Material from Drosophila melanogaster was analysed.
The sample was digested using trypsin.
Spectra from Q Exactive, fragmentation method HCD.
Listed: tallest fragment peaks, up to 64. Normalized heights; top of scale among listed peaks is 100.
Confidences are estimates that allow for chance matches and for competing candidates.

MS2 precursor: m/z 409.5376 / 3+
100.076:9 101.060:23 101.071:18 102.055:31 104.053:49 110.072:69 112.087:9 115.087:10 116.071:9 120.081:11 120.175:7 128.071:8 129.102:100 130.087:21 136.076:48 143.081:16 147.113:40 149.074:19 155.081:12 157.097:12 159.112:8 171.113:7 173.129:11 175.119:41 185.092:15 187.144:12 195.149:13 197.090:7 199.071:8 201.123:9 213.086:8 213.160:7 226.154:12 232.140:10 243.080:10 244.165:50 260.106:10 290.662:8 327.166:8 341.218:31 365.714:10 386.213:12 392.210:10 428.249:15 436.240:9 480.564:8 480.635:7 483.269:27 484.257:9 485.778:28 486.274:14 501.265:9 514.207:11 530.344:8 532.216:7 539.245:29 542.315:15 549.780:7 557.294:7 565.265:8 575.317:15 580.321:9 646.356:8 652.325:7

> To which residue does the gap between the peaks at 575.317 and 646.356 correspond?
Taking the difference yields 71.039, in agreement with alanine (A), residue mass 71.037.

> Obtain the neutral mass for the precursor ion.
Neutral mass: 1225.591 Da; formula: (m/z − 1.00728) × 3.

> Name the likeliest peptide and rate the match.
  MQPSHAPAYPK [99%]

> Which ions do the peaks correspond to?
147.113 -> y1, 244.165 -> y2, 575.317 -> y5, 646.356 -> y6, 392.210 -> y7(2+), 484.257 -> y9(2+), 260.106 -> b2, 129.102 -> y1-H2O, 130.087 -> y1-NH3, 226.154 -> y2-H2O, 243.080 -> b2-NH3, 101.071 -> immonium Q, 104.053 -> immonium M, 110.072 -> immonium H, 136.076 -> immonium Y

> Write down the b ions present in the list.
b2.